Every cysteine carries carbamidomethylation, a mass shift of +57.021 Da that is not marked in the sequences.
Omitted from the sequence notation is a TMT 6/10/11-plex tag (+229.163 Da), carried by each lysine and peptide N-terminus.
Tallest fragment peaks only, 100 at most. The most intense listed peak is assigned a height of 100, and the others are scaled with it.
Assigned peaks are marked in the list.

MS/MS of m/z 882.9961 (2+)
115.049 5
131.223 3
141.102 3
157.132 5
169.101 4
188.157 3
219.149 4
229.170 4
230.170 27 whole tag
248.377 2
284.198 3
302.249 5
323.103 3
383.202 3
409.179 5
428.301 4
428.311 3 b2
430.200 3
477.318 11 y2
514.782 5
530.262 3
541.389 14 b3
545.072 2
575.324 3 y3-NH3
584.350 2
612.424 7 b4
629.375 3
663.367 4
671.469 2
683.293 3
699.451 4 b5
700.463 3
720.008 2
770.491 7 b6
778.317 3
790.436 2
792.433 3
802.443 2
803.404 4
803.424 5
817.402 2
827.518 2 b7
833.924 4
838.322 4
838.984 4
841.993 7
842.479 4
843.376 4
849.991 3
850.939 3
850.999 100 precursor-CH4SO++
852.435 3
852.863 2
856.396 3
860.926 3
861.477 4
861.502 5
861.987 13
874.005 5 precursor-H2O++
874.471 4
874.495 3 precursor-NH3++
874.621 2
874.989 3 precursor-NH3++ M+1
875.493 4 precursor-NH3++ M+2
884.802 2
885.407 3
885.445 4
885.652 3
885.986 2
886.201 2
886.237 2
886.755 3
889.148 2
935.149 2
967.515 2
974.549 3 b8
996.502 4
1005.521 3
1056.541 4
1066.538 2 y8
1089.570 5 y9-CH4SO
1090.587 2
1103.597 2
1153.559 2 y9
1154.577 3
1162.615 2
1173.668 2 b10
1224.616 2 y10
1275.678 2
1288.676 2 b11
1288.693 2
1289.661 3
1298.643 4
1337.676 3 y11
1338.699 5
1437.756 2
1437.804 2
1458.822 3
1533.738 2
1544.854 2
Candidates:
* VVIASAGM[Oxidation]QADTK (0.99)
Formula: C70[13C]8H135N17[15N]2O24S; Calculated monoisotopic mass: 1763.9857 Da; Backbone bonds with an ion: 9 of 12; Measured neutral mass: 1763.978 Da; Residues the ladder does not order: V1-V2, Q9-A10, T12-K13

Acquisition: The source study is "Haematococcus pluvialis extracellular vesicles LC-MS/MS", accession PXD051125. The sample: organism: Haematococcus pluvialis; material: extracellular vesicles from culture medium; treatment: high light (350 µmol/m2/s) and sodium acetate (45 mM) stress; extract: exosome protein extraction kit, tryptic peptides; method: TMT labelling, HPLC fractionation, LC-MS/MS. The enzyme used for digestion was trypsin.